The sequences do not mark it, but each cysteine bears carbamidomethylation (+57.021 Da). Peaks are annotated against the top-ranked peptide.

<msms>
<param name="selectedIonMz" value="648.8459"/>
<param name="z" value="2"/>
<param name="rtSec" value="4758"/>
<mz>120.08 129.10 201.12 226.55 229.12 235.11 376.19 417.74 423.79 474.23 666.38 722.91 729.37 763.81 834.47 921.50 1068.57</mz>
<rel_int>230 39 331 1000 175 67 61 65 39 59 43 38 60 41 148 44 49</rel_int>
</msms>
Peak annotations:
mz,ion
666.38,y6
834.47,y8 +PA
417.74,y8^2
921.50,y9 +S
1068.57,y10 +F
229.12,b2 +DI
376.19,b3 +F
129.10,y1-18
201.12,a2
235.11,int FS
120.08,F immonium
Putative IDs: {"DIFSPAAAYITK": "good"}
PTMs: none
Chemical formula: C61H93N13O18
Theoretical neutral mass: 1295.6762 Da
Mass error: +0.8 ppm
Explained intensity: 50%
Backbone bonds with an ion: 4 of 11
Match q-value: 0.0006
Neutral mass: 1295.677 Da
Residues the ladder does not order: D1-I2, P5-A6, A7-K12

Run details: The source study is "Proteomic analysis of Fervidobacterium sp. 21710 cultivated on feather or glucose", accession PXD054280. Sample details: organism: Fervidobacterium sp; strain: DSM 21710; genome: CP126500. Peptides were generated by digestion with trypsin. The measurements were made on Orbitrap Exploris 480.